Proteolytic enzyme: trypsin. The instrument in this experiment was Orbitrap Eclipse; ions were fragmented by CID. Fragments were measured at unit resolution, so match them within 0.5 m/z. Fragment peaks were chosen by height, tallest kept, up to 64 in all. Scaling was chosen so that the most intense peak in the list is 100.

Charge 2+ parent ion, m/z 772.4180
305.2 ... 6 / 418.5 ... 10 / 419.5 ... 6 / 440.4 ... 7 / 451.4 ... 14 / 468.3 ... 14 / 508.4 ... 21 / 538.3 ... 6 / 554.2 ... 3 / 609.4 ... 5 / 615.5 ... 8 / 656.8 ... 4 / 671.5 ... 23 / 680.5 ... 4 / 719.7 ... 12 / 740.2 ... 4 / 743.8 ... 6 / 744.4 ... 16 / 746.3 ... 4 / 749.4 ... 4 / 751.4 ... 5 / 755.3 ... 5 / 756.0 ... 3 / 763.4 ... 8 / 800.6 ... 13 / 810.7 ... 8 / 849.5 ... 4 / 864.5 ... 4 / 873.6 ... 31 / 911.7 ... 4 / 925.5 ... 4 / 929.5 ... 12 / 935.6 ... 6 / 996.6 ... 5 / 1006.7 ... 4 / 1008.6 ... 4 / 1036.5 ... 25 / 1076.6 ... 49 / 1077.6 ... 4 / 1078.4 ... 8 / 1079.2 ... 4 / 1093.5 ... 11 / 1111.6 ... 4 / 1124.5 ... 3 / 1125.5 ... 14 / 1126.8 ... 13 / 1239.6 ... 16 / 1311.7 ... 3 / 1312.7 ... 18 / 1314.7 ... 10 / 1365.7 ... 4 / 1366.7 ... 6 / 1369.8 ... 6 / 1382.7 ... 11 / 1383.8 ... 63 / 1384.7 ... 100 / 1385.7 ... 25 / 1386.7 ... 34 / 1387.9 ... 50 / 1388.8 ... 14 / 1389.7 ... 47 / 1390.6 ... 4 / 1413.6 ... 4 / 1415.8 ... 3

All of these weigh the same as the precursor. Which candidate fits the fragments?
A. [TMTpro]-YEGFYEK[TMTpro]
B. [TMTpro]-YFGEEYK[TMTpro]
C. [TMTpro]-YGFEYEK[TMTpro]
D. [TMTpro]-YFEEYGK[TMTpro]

Answer: D, [TMTpro]-YFEEYGK[TMTpro].

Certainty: confident
Peaks accounted for: y6+ at 1076.6, b4+ at 873.6, b5+ at 1036.5, y3+ at 671.5, y2+ at 508.4, b3+ at 744.4, b1+ at 468.3, y1+ at 451.4, y4+ at 800.6, y5+ at 929.5, b6+ at 1093.5, precursor-H2O++ at 763.4, b2+ at 615.5, a1+ at 440.4, a5+ at 1008.6, y6+ isotope at 1077.6